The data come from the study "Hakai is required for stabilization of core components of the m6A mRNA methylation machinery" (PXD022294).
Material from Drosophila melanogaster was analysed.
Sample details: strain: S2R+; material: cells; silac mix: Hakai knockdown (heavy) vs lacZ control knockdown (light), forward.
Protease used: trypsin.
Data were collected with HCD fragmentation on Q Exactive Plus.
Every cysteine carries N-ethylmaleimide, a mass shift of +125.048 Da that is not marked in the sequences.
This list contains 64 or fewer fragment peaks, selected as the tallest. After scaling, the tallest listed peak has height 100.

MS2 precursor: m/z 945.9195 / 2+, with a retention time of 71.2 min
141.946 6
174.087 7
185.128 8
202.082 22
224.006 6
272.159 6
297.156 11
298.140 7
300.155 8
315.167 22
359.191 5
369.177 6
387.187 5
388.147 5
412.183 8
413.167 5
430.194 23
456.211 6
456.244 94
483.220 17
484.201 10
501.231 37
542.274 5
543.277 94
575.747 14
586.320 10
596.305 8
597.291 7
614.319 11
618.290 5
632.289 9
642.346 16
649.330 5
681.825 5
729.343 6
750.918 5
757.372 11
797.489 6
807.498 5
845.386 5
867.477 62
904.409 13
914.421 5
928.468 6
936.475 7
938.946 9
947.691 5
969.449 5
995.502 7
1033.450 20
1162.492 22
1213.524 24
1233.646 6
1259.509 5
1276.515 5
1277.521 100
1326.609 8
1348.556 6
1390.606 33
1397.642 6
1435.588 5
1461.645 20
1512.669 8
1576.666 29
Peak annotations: 185.13 is y1; 272.16 is y2; 359.19 is y3; 456.24 is y4; 543.28 is y5; 642.35 is y6; 757.37 is y7; 904.41 is y8; 1033.45 is y9; 1162.49 is y10; 1277.52 is y11; 1390.61 is y12; 1461.65 is y13; 1576.67 is y14; 845.39 is y15 2+; 202.08 is b2; 315.17 is b3; 430.19 is b4; 501.23 is b5; 614.32 is b6; 729.34 is b7; 1348.56 is b12; 1435.59 is b13; 969.45 is y9-CH4SO; 1213.52 is y11-CH4SO; 1259.51 is y11-H2O; 1326.61 is y12-CH4SO; 1397.64 is y13-CH4SO; 1512.67 is y14-CH4SO; 297.16 is b3-H2O; 298.14 is b3-NH3; 412.18 is b4-H2O; 413.17 is b4-NH3; 483.22 is b5-H2O; 484.20 is b5-NH3; 596.31 is b6-H2O; 597.29 is b6-NH3; 174.09 is a2; 586.32 is a6; 300.16 is internal LDA; 387.19 is internal SLDA
Best candidate: NSLDAIDEEM(ox)DVSPSSR(+10)
Est. probability: 99%
Monoisotopic mass: 1889.8188 Da | Backbone bonds with an ion: 15 of 16 | Neutral mass: 1889.824 Da | Stretches of unproven order: N1-S2